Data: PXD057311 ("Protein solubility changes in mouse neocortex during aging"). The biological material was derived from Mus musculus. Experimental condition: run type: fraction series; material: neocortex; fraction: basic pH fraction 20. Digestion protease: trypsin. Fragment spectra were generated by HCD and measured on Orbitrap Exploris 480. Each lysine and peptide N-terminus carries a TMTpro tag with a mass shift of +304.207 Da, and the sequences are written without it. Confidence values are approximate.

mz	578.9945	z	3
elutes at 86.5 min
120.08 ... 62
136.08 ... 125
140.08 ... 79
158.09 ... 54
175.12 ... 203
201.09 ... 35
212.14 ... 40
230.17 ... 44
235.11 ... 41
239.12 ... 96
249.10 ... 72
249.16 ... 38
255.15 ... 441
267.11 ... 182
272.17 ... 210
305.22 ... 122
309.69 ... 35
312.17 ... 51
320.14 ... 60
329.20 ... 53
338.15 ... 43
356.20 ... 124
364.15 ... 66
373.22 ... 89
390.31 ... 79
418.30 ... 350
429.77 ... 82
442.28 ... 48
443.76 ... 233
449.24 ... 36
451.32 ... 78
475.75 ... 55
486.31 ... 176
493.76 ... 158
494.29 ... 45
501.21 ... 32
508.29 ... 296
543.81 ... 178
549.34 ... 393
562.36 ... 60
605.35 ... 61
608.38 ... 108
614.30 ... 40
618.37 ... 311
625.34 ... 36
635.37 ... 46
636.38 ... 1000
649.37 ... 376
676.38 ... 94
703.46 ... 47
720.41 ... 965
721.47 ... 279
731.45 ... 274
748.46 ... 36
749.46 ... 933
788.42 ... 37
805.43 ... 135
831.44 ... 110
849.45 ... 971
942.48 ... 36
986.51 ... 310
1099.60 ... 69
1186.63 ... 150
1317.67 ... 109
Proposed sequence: LMSLHEAYITPR
Certainty: 0.99
Also possible: nothing close
Modifications: only the fixed ones
Intensity explained: 88%
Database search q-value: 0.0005
Protein: Striated muscle-specific serine/threonine-protein kinase (Speg, Q62407)
Protein positions: 3017-3028
Species: Mus musculus
Measured neutral mass: 1733.962 Da
Peak labels: 636.38 [b3]; 849.45 [y7]; 720.41 [y6]; 749.46 [b4]; 255.15 [y2-NH3]; 549.34 [b2]; 649.37 [y5]; 418.30 [b1]; 618.37 [b3-H2O]; 986.51 [y8]; 508.29 [b6++]; 721.47 [a4]; 731.45 [b4-H2O]; 443.76 [b5++]; 272.17 [y2]; 175.12 [y1]; 267.11 [int. HE]; 543.81 [b7++]; 486.31 [y4]; 493.76 [y8++]; 1186.63 [y10]; 136.08 [imm(Y)]; 356.20 [y3-NH3]; 305.22 [whole tag]; 831.44 [y7-H2O]; 1317.67 [y11]; 608.38 [a3]; 239.12 [int. HE-CO]; 373.22 [y3]; 390.31 [a1]; 249.10 [int. HE-H2O]; 1099.60 [y9]; 364.15 [int. EAY]; 320.14 [int. HEA-H2O]; 158.09 [y1-NH3]; 338.15 [int. HEA]; 235.11 [int. AY]; 449.24 [int. AYIT]; 625.34 [b8++]; 201.09 [int. EA]; 501.21 [int. HEAY]